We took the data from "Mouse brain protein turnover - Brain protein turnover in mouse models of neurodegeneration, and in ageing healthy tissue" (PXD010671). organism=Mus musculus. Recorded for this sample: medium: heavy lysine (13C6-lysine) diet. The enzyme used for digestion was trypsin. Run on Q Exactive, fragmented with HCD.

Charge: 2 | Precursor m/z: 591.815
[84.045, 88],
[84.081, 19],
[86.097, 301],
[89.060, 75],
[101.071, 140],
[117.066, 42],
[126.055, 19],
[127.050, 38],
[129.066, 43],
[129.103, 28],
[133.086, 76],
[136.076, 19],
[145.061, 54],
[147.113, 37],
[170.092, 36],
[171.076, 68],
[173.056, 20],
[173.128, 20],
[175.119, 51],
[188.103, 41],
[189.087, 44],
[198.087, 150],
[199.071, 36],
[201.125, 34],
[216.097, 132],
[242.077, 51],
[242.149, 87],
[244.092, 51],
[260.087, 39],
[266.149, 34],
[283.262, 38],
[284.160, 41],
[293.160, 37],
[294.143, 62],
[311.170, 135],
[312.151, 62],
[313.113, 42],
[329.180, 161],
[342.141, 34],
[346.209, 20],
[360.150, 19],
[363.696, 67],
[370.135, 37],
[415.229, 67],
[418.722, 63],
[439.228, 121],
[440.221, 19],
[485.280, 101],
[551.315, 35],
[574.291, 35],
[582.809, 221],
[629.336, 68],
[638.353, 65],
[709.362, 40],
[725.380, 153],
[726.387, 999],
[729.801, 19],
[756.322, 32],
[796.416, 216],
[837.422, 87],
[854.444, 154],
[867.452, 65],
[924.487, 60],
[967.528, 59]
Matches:
#1 QSIQPGSPVNR: near certain
Modified residues: none
Share of listed intensity explained: 66%
Backbone bonds with an ion: 6 of 10
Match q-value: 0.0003
Source protein: Plexin-B1 (Plxnb1, Q8CJH3)
Location: 445-455
Species: Mus musculus
Observed mass: 1181.615 Da
Residues the ladder does not order: Q1-S2, G6-S7, P8-N10
Fragment assignments: 175.119 [y1 +R] | 485.280 [y4 +PVN] | 629.336 [y6 +GS] | 726.387 [y7 +P] | 363.696 [y7 2+] | 854.444 [y8 +Q] | 967.528 [y9 +I] | 216.097 [b2 +QS] | 329.180 [b3 +I] | 709.362 [y7-NH3] | 837.422 [y8-NH3] | 418.722 [y8-H2O 2+] | 198.087 [b2-H2O] | 199.071 [b2-NH3] | 311.170 [b3-H2O] | 312.151 [b3-NH3] | 439.228 [b4-H2O] | 101.071 [a1] | 188.103 [a2] | 582.809 [prec-H2O 2+] | 173.128 [SI-CO internal] | 201.125 [SI internal] | 242.149 [IQ internal] | 266.149 [SPV-H2O internal] | 284.160 [SPV internal] | 84.045 [imm Q-NH3] | 86.097 [imm L/I]
Probably mixed in: GSDGAASSYQLK, charge 2, m/z 592.28; its peaks: 145.061 [b2] | 147.113 [y1] | 260.087 [b3] | 551.315 [y4] | 638.353 [y5] | 725.380 [y6] | 796.416 [y7] | 867.452 [y8]